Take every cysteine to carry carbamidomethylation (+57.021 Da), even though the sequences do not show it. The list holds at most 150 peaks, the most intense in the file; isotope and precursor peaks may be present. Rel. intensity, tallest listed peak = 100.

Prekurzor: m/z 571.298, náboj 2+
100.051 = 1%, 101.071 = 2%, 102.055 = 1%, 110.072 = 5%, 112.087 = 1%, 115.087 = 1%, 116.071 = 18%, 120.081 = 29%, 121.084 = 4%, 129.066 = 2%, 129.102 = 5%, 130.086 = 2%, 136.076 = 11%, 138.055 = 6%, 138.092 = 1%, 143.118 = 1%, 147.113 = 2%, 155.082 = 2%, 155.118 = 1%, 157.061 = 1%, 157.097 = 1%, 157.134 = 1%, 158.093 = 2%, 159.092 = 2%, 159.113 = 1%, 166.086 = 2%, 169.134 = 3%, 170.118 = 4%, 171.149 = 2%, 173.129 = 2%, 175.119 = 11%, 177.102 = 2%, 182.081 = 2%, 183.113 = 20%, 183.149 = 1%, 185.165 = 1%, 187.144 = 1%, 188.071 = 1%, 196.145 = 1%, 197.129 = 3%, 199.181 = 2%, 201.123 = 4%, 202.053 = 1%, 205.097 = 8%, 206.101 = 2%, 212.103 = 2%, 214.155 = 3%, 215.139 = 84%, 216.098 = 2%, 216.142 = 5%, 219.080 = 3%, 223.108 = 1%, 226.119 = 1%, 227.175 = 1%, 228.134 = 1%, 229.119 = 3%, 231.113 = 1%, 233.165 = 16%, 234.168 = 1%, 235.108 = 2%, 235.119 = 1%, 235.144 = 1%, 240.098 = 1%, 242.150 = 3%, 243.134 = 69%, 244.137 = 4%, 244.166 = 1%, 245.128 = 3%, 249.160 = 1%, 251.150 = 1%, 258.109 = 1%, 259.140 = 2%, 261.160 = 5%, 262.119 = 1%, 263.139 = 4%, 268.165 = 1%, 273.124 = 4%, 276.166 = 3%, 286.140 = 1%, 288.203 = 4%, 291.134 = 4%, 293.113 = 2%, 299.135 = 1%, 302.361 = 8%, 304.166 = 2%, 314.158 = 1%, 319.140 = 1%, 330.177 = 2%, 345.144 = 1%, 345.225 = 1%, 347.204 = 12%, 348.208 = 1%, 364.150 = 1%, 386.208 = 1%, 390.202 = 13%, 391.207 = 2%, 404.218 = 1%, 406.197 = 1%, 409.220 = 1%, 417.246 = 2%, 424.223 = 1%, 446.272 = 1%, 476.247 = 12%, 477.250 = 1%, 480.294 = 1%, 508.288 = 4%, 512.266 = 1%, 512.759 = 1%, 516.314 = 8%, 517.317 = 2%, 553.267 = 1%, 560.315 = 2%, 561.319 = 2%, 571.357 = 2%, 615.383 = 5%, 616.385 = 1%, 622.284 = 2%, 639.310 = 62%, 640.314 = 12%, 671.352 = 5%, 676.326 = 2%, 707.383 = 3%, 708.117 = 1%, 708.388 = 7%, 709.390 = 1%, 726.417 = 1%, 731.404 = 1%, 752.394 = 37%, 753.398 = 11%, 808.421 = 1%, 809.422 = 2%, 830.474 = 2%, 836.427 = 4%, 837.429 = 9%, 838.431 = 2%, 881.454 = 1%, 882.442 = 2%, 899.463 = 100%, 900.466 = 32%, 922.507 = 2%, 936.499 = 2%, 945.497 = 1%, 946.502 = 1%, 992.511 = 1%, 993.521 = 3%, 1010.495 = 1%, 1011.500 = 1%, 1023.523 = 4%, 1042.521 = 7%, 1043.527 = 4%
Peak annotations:
- 175.119: y1
- 276.166: y2
- 347.204: y3
- 476.247: y4
- 639.310: y5
- 752.394: y6
- 899.463: y7
- 1042.521: y8
- 243.134: b2
- 390.202: b3
- 158.093: y1-17
- 259.140: y2-17
- 330.177: y3-17
- 622.284: y5-17
- 881.454: y7-18
- 882.442: y7-17
- 512.759: y8-18^2+
- 215.139: a2
- 233.165: int(FI-28)
- 261.160: int(FI)
- 263.139: int(E(+14.02)F-28)
- 273.124: int(E(+14.02)F-18)
- 291.134: int(E(+14.02)F)
- 293.113: int(YE)
- 364.150: int(YEA)
- 386.208: int(E(+14.02)FI-18)
- 404.218: int(E(+14.02)FI)
- 406.197: int(IYE)
- 424.223: int(FIY)
- 553.267: int(FIYE)
- 102.055: imm. E
- 112.087: imm. R-17
- 120.081: imm. F
- 136.076: imm. Y
- 121.084: imm. F 13C
- 216.142: a2 13C
- 234.168: int(FI-28) 13C
- 244.137: b2 13C
- 348.208: y3 13C
- 391.207: b3 13C
- 477.250: y4 13C
- 640.314: y5 13C
- 753.398: y6 13C
- 900.466: y7 13C
- 1043.527: y8 13C
Top candidate: VE(+14.02)FIYEATR (very likely, 90%)
PTMs: methylation on E2; Chemical formula: C53H80N12O16; Matched intensity: 69%; Bond coverage: 8 of 8; Protein's organism: Legionella pneumophila

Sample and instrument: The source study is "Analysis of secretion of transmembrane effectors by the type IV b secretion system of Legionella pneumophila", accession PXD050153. Taxonomy: Legionella pneumophila. The protease used was trypsin. MS/MS on Q Exactive, fragmentation by HCD.